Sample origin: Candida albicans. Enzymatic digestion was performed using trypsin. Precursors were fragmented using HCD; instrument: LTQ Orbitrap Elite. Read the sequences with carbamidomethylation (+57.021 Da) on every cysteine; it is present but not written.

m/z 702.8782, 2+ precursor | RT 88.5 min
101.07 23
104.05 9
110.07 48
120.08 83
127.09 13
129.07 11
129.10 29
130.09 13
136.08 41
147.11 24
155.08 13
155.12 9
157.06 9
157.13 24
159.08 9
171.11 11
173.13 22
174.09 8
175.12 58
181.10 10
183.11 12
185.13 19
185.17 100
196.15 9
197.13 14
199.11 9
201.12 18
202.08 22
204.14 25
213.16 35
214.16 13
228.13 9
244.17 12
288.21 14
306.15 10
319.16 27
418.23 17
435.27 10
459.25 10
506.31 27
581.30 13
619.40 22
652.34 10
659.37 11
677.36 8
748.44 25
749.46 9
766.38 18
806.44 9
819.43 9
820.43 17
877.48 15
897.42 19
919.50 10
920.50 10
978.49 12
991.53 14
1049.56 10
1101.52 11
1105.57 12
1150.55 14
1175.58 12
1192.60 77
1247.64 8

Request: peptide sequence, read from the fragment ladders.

Taking the precursor at m/z 702.8782 with its charge of 2+, we get a neutral mass of 1403.742 Da.

y series, C-terminal residue first, counted from water plus a proton (19.018):
y1 175.12: +156.10 = R
y2 288.21: +113.09 = L/I
y3 435.27: +147.06 = F
y4 506.31: +71.04 = A
y5 619.40: +113.09 = L/I
y6 748.44: +129.04 = E
y7 877.48: +129.04 = E
y8 991.53: +114.05 = N
y9 1105.57: +114.04 = N
y10 1192.60: +87.03 = S
Beyond the last y ion, up to the whole peptide (MH+): 212.15 = tentatively L/I + V, order unknown

Combined: [gap 212.15]SNNEELAFLR. These steps give only the mass of each gap. Mass does not tell L from I, so L stands for either.

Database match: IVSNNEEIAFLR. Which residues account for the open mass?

Gap 212.15 -> IV (212.152)
Its calculated mass is 1403.741 Da, and the precursor gives 1403.742.

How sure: 0.99
Fragment ions:
175.12,y1
288.21,y2
435.27,y3
506.31,y4
619.40,y5
748.44,y6
877.48,y7
991.53,y8
1105.57,y9
1192.60,y10
213.16,b2
1175.58,y10-NH3
185.17,a2
157.13,internal IA-CO
174.09,internal SN-CO
185.13,internal IA
202.08,internal SN
120.08,immonium F